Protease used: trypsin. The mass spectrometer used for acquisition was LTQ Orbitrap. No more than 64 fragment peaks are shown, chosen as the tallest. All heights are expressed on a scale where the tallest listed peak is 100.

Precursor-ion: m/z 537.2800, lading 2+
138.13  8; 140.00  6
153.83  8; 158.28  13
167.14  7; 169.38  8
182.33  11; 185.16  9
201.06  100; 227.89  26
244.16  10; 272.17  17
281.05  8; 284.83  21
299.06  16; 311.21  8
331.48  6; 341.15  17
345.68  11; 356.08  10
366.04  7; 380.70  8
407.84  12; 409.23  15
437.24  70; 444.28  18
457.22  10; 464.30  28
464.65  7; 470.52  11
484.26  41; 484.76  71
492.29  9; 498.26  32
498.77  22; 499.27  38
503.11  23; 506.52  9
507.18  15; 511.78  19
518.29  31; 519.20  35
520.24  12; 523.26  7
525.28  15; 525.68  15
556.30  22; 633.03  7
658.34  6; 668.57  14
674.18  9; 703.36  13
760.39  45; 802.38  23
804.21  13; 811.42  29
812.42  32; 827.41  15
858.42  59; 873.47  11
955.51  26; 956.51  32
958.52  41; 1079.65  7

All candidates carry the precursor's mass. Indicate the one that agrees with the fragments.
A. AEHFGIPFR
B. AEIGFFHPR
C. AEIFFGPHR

B fits best. Ion types: b and y; matched: 2 for A, 9 for B and 5 for C.

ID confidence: 0.99
Ions assigned: y2 (272.17), y3 (409.23), y4 (556.30), y5 (703.36), y6 (760.39), y6^2 (380.70), y7 (873.47), y7^2 (437.24), b7 (802.38)